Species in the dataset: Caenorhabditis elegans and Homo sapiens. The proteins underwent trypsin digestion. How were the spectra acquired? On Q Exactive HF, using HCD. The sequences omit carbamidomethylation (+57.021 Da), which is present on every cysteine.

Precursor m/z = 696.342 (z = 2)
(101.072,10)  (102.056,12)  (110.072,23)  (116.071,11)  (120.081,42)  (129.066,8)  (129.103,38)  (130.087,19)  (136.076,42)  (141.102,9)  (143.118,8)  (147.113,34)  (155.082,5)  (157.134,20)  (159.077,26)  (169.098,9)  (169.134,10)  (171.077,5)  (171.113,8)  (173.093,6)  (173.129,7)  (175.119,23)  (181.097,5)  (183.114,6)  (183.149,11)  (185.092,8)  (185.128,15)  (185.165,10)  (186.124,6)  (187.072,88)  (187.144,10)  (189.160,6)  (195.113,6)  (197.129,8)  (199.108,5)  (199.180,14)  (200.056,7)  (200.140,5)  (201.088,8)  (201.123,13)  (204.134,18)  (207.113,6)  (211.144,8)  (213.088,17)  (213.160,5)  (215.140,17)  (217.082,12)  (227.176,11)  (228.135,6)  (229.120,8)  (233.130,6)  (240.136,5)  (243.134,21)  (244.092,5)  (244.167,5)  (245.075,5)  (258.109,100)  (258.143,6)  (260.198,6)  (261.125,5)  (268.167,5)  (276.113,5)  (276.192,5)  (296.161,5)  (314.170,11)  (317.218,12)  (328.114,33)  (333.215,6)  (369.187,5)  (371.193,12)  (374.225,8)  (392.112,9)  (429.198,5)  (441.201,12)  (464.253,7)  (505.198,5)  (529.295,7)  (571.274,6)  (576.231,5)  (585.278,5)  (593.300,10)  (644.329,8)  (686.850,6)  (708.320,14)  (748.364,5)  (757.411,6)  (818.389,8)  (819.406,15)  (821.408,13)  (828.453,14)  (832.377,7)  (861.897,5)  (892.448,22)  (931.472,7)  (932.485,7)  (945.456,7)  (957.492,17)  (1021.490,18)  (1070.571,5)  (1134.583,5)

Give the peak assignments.
258.109 -> b3, 187.072 -> b2, 129.103 -> y1-H2O, 147.113 -> y1, 159.077 -> a2, 892.448 -> y8, 130.087 -> y1-NH3, 1021.490 -> y9, 204.134 -> y2, 957.492 -> y9-CH4SO, 828.453 -> y8-CH4SO, 708.320 -> y6, 821.408 -> y7, 317.218 -> y3, 102.056 -> imm E, 371.193 -> b4, 314.170 -> ALE internal, 593.300 -> y5, 392.112 -> DEM[+15.9949] internal, 644.329 -> y6-CH4SO, 529.295 -> y5-CH4SO, 464.253 -> y4, 757.411 -> y7-CH4SO, 186.124 -> y2-H2O, 571.274 -> b6, 1070.571 -> y10-CH4SO, 505.198 -> IDEM[+15.9949] internal, 1134.583 -> y10, 296.161 -> ALE-H2O internal, 429.198 -> EAID internal

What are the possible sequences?
DAALEAIDEM[+15.9949]IGK (99%)